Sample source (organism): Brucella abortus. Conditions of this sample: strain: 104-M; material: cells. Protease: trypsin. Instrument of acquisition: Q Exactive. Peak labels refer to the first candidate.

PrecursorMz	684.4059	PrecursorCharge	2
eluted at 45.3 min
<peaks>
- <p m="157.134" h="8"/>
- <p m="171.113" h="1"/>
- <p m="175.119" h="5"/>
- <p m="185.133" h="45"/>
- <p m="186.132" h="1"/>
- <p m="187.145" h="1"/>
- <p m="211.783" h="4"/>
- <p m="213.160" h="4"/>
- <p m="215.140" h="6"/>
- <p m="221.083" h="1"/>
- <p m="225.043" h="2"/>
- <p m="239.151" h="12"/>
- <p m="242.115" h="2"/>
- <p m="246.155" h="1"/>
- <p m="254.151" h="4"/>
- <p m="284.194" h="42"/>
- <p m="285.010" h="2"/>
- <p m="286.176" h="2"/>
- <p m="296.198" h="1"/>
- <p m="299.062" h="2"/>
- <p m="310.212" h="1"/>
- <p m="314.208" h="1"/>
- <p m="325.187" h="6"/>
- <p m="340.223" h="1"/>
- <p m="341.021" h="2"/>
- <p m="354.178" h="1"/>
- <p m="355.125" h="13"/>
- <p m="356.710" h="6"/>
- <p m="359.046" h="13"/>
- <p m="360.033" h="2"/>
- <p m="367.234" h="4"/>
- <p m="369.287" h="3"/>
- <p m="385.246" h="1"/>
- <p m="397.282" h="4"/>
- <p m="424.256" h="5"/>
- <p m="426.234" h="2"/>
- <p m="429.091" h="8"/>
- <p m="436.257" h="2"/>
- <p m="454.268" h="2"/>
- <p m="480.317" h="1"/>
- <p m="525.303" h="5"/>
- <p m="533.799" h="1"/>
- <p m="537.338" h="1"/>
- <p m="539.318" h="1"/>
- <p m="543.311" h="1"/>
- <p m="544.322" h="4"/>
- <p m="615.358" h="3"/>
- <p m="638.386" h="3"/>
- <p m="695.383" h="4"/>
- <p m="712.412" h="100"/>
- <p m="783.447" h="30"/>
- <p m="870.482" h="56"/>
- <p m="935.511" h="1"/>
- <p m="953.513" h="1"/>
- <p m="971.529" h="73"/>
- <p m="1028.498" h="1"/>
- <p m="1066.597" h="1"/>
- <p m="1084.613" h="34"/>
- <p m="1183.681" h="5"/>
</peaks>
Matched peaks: 157.134 (a2), 171.113 (int. AV), 175.119 (y1), 187.145 (int. LT-CO), 213.160 (int. VL), 215.140 (int. LT), 246.155 (y2), 284.194 (b3), 296.198 (int. VLT-H2O), 314.208 (int. VLT), 354.178 (int. PAGQ), 356.710 (y7^2), 369.287 (a4), 385.246 (int. AVLT), 397.282 (b4), 480.317 (b5-H2O), 533.799 (y11-H2O^2), 544.322 (y5), 615.358 (y6), 638.386 (b7-H2O), 695.383 (y7-NH3), 712.412 (y7), 783.447 (y8), 870.482 (y9), 953.513 (y10-H2O), 971.529 (y10), 1066.597 (y11-H2O), 1084.613 (y11), 1183.681 (y12)
First choice: LAVLTSAPAGQIAR (confidence 0.99)
PTMs: none
Calculated mass: 1366.7932 Da
Error: +2.9 ppm
Intensity explained: 73%
Cleavages seen: 10 of 13
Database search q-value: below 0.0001
Taxon: Brucella abortus
Neutral mass: 1366.797 Da
Order taken from the database: L1-A2, G10-I12